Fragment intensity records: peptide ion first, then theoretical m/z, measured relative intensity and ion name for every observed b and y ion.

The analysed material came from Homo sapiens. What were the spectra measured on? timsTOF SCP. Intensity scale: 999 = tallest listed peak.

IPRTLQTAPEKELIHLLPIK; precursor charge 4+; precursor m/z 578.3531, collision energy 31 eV
-----
m=357.250;h=250 "y3"
m=468.293;h=999 "b4"
m=470.334;h=357 "y4"
m=581.377;h=812 "b5"
m=583.418;h=705 "y5"
m=709.436;h=357 "b6"
m=715.443;h=847 "y12^2"
m=833.561;h=839 "y7"
m=946.645;h=776 "y8"
m=1332.825;h=80 "y11"
-----

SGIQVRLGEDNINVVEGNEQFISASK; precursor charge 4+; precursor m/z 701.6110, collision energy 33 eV
-----
m=485.272;h=794 "b5"
m=652.366;h=999 "y6"
m=654.825;h=719 "y12^2"
m=698.863;h=700 "b13^2"
m=780.425;h=775 "y7"
m=909.468;h=868 "y8"
m=940.521;h=373 "b9"
m=1080.532;h=439 "y10"
-----

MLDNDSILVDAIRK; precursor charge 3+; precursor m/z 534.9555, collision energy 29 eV
-----
m=360.159;h=699 "b3"
m=407.761;h=835 "y7^2"
m=416.298;h=388 "y3"
m=474.202;h=464 "b4"
m=487.335;h=300 "y4"
m=507.819;h=517 "y9^2"
m=589.229;h=540 "b5"
m=602.362;h=664 "y5"
m=676.261;h=411 "b6"
m=679.867;h=605 "y12^2"
m=701.430;h=999 "y6"
m=736.409;h=776 "y13^2"
m=814.515;h=341 "y7"
m=927.599;h=253 "y8"
m=1014.631;h=417 "y9"
-----

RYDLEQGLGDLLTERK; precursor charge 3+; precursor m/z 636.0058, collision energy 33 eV
-----
m=403.196;h=999 "b6^2"
m=432.257;h=440 "y3"
m=435.199;h=733 "b3"
m=533.304;h=724 "y4"
m=548.283;h=284 "b4"
m=646.388;h=367 "y5"
m=677.325;h=422 "b5"
m=805.384;h=578 "b6"
m=862.405;h=715 "b7"
m=874.499;h=972 "y7"
m=931.521;h=559 "y8"
-----

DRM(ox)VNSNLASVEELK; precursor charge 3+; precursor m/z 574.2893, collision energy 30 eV
-----
m=260.197;h=584 "y2"
m=316.645;h=999 "b5^2"
m=419.171;h=697 "b3"
m=509.243;h=703 "b9^2"
m=518.239;h=450 "b4"
m=602.314;h=718 "y11^2"
m=617.350;h=514 "y5"
m=666.814;h=626 "b12^2"
m=704.383;h=957 "y6"
m=719.314;h=676 "b6"
m=775.420;h=647 "y7"
m=833.357;h=528 "b7"
-----

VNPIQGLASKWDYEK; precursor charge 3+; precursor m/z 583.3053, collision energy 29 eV
-----
m=214.119;h=170 "b2"
m=311.171;h=134 "b3"
m=439.219;h=208 "y3"
m=478.230;h=179 "y7^2"
m=513.748;h=146 "y8^2"
m=554.246;h=122 "y4"
m=598.801;h=198 "y10^2"
m=655.349;h=175 "b12^2"
m=662.830;h=466 "y11^2"
m=719.372;h=249 "y12^2"
m=740.325;h=158 "y5"
m=767.899;h=999 "y13^2"
m=824.920;h=230 "y14^2"
m=868.420;h=213 "y6"
m=955.452;h=72 "y7"
m=1026.489;h=251 "y8"
m=1139.573;h=101 "y9"
m=1196.595;h=91 "y10"
-----

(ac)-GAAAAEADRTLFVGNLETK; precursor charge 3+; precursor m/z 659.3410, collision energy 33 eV
-----
m=242.114;h=439 "b3"
m=248.160;h=144 "y2"
m=313.151;h=539 "b4"
m=377.203;h=355 "y3"
m=384.188;h=760 "b5"
m=490.287;h=350 "y4"
m=513.230;h=372 "b6"
m=604.330;h=560 "y5"
m=639.364;h=477 "y11^2"
m=661.352;h=999 "y6"
m=696.878;h=633 "y12^2"
m=732.396;h=694 "y13^2"
m=760.420;h=439 "y7"
m=796.918;h=427 "y14^2"
m=832.436;h=660 "y15^2"
m=855.396;h=316 "b9"
m=867.955;h=555 "y16^2"
m=903.473;h=583 "y17^2"
m=907.488;h=194 "y8"
m=956.443;h=322 "b10"
m=1020.572;h=527 "y9"
m=1069.527;h=350 "b11"
m=1216.596;h=816 "b12"
-----

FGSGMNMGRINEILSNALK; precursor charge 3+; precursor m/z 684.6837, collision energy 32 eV
-----
m=260.197;h=351 "y2"
m=292.129;h=419 "b3"
m=331.234;h=334 "y3"
m=445.277;h=461 "y4"
m=469.702;h=737 "b9^2"
m=480.191;h=415 "b5"
m=532.309;h=258 "y5"
m=583.266;h=372 "b11^2"
m=594.234;h=406 "b6"
m=635.878;h=402 "y11^2"
m=645.393;h=808 "y6"
m=647.787;h=495 "b12^2"
m=664.388;h=999 "y12^2"
m=704.329;h=457 "b13^2"
m=725.275;h=182 "b7"
m=729.909;h=377 "y13^2"
m=758.477;h=423 "y7"
m=786.930;h=483 "y14^2"
m=804.387;h=402 "b15^2"
m=852.450;h=550 "y15^2"
m=880.961;h=517 "y16^2"
m=887.520;h=76 "y8"
m=896.927;h=360 "b17^2"
m=924.477;h=500 "y17^2"
m=952.988;h=377 "y18^2"
m=953.469;h=512 "b18^2"
m=1294.567;h=250 "b12"
-----

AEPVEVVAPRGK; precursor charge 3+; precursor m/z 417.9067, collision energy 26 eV
-----
m=360.235;h=489 "y3"
m=428.256;h=889 "y8^2"
m=457.288;h=999 "y4"
m=526.317;h=840 "y10^2"
m=528.325;h=626 "y5"
m=627.394;h=730 "y6"
m=726.462;h=362 "y7"
m=855.505;h=225 "y8"
m=954.573;h=609 "y9"
-----

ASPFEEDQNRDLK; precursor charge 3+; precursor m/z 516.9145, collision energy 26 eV
-----
m=387.217;h=981 "y6^2"
m=509.252;h=824 "y8^2"
m=531.325;h=876 "y4"
m=573.773;h=999 "y9^2"
m=645.368;h=710 "y5"
m=647.307;h=981 "y10^2"
m=695.833;h=692 "y11^2"
m=773.426;h=561 "y6"
m=888.453;h=911 "y7"
m=1017.496;h=193 "y8"
m=1293.607;h=368 "y10"
-----

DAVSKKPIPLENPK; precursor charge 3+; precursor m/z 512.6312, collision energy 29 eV
-----
m=286.140;h=443 "b3"
m=349.198;h=619 "y6^2"
m=358.208;h=641 "y3"
m=487.251;h=749 "y4"
m=501.267;h=119 "b5"
m=518.313;h=369 "y9^2"
m=582.361;h=136 "y10^2"
m=600.335;h=999 "y5"
m=625.877;h=573 "y11^2"
m=629.362;h=233 "b6"
m=675.411;h=942 "y12^2"
m=697.388;h=818 "y6"
m=726.414;h=505 "b7"
m=907.525;h=318 "y8"
-----

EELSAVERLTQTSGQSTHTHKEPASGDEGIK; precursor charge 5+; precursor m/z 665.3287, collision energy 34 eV
-----
m=259.092;h=761 "b2"
m=437.219;h=907 "y9^2"
m=446.261;h=738 "y4"
m=753.371;h=645 "y14^2"
m=776.378;h=592 "y8"
m=847.411;h=699 "y16^2"
m=873.431;h=207 "y9"
m=911.440;h=999 "y17^2"
-----